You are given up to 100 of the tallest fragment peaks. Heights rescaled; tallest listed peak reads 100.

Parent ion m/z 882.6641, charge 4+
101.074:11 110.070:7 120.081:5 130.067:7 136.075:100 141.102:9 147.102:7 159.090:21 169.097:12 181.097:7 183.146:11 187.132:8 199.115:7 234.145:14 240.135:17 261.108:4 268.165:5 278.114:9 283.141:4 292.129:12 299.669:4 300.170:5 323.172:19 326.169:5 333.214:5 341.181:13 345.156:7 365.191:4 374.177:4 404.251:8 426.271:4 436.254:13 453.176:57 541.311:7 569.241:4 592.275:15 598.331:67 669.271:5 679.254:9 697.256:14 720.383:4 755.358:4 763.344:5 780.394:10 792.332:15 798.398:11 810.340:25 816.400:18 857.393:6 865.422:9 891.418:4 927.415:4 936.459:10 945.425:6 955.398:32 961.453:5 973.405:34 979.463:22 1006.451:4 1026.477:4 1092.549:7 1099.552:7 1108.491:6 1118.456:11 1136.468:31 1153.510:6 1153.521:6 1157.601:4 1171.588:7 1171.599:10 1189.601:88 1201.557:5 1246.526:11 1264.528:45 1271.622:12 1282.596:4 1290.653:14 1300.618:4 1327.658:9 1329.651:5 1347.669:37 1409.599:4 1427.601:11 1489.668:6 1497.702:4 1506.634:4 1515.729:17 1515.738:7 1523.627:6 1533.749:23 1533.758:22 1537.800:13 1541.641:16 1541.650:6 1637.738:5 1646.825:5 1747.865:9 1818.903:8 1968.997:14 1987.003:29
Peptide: EEDWHLYYQYNPAATIWGTPLYW(diox)GHAVSK - 90%
Molecular formula: C167H223N39O47 | Calculated mass: 3526.6259 Da | Mass error: +0.4 ppm | Intensity explained: 68% | Backbone bonds with an ion: 21 of 28 | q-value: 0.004 | Neutral mass: 3526.627 Da
Labelled peaks: 234.145 [y2], 333.214 [y3], 404.251 [y4], 541.311 [y5], 598.331 [y6], 299.669 [y6^2], 816.400 [y7], 979.463 [y8], 1092.549 [y9], 1189.601 [y10], 1290.653 [y11], 1347.669 [y12], 1533.749 [y13], 1646.825 [y14], 1818.903 [y16], 1987.003 [y18], 697.256 [b5], 810.340 [b6], 973.405 [b7], 1136.468 [b8], 1264.528 [b9], 1427.601 [b10], 1541.641 [b11], 961.453 [y8-H2O], 1171.588 [y10-H2O], 1329.651 [y12-H2O], 1515.738 [y13-H2O], 1968.997 [y18-H2O], 679.254 [b5-H2O], 792.332 [b6-H2O], 955.398 [b7-H2O], 1118.456 [b8-H2O], 1246.526 [b9-H2O], 1523.627 [b11-H2O], 141.102 [int(PA-CO)], 169.097 [int(PA)], 240.135 [int(PAA)], 278.114 [int(YN)], 283.141 [int(NPA)], 292.129 [int(YQ)], 300.170 [int(IW)], 341.181 [int(PAAT)], 345.156 [int(WGT)], 365.191 [int(GHAV)], 592.275 [int(PLYW(diox))], 110.070 [immonium H], 136.075 [immonium Y], 159.090 [immonium W]

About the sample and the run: The sample was digested using trypsin.